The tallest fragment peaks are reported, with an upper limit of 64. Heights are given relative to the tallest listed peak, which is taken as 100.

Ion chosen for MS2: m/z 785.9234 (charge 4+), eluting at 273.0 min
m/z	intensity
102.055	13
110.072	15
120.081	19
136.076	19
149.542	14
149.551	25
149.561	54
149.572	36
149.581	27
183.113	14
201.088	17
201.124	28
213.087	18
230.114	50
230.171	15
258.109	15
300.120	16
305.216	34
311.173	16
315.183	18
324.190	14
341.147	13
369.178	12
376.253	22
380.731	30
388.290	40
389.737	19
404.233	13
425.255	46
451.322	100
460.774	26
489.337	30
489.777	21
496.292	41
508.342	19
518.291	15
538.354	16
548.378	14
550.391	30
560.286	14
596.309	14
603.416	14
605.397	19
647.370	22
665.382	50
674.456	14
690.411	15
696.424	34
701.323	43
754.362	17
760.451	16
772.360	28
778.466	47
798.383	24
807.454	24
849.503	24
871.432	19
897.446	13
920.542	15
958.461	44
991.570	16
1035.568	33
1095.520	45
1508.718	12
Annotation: 701.323 y6, 772.360 y7, 871.432 y8, 958.461 y9, 1095.520 y10, 754.362 y14^2+, 665.382 b4, 778.466 b5, 849.503 b6, 1035.568 b8, 647.370 b4-18, 760.451 b5-18, 258.109 AEG internal, 300.120 SPD internal, 341.147 PEN internal, 102.055 imm(E), 110.072 imm(H), 305.216 intact tag
Matches: {"(+304.21)-TATSLAEGLSLVVSPDSIHSVAPENEGR": "90%"}
Elemental formula: C128[13C]7H223N35[15N]2O48
Mass error: +10.3 ppm
Share of listed intensity explained: 31%
Cleavages seen: 10 of 27
Order not fixed by the main ion series: T1-S4, E7-G8, L9-S14, P15-I18, P23-R28

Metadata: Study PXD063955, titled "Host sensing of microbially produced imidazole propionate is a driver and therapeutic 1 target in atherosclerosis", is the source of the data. The sample was sourced from Mus musculus. Peptides were generated by digestion with trypsin. Run on Orbitrap Fusion, fragmented with HCD.